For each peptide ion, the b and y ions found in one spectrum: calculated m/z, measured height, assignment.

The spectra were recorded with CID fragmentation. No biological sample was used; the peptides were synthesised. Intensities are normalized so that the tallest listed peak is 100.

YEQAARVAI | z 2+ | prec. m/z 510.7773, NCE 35
(203.139 20) y2
(265.176 28) y5++
(293.113 44) b2
(302.207 5) y3
(360.177 5) b6++
(364.724 16) y7++
(409.711 23) b7++
(421.172 21) b3
(429.246 4) y8++
(445.230 100) b8++
(458.309 18) y4
(492.209 59) b4
(529.346 30) y5
(563.246 8) b5
(600.383 40) y6
(719.347 18) b6
(728.441 76) y7
(818.416 44) b7
(857.484 2) y8
(889.453 21) b8

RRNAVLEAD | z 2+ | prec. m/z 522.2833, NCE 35
(205.082 4) y2
(249.648 2) b4++
(299.183 7) b5++
(313.210 3) b2
(355.725 16) b6++
(420.246 100) b7++
(427.252 3) b3
(447.209 6) y4
(455.764 49) b8++
(498.290 2) b4
(597.358 3) b5
(887.458 1) y8

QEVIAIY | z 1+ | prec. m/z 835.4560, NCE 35
(258.108 2) b2
(295.165 1) y2
(357.177 9) b3
(470.261 13) b4
(479.286 5) y4
(541.298 55) b5
(578.355 2) y5
(654.382 100) b6

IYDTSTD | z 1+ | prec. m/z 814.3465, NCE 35
(235.092 2) y2
(277.155 8) b2
(322.124 4) y3
(392.182 21) b3
(423.172 13) y4
(493.229 100) b4
(538.199 25) y5
(580.261 64) b5
(681.309 67) b6
(701.262 6) y6

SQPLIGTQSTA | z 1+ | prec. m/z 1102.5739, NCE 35
(539.319 7) b5
(564.262 5) y6
(596.340 2) b6
(677.346 10) y7
(697.388 8) b7
(790.430 4) y8
(825.446 19) b8
(887.483 100) y9
(912.479 14) b9
(1013.526 16) b10